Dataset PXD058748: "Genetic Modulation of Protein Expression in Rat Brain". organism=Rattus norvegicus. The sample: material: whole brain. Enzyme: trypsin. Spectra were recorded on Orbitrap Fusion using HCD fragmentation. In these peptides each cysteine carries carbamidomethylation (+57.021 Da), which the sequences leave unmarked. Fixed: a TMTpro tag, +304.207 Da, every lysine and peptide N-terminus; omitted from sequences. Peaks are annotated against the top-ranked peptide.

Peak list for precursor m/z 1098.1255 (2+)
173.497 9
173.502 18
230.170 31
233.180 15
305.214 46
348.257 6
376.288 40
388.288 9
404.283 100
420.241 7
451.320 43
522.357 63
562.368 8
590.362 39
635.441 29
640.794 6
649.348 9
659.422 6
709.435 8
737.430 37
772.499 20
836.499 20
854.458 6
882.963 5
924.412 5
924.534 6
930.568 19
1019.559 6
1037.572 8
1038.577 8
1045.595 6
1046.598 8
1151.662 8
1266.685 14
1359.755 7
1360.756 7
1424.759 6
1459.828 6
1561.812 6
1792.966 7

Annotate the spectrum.
305.21 (intact tag) | 376.29 (a1) | 404.28 (b1) | 451.32 (y1) | 522.36 (y2) | 562.37 (a2) | 590.36 (b2) | 635.44 (y3) | 709.44 (a3) | 737.43 (b3) | 772.50 (y4) | 836.50 (b4) | 930.57 (y6) | 1019.56 (b6-18) | 1037.57 (b6) | 1038.58 (b6 M+1) | 1045.60 (y7) | 1359.76 (y10) | 1360.76 (y10 M+1)

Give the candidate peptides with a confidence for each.
1. VWFVSNIDGTHIAK (confident, 99%)

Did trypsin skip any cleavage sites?
None present.

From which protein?
Glucose-6-phosphate isomerase (Gpi, Q6P6V0), residues 181 to 194.

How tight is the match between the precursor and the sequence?
By calculation the m/z is 1098.1271, which means an error of -1.4 ppm.

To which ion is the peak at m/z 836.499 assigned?
m/z 836.499: b4, the first 4 residues (VWFV), charge 1+.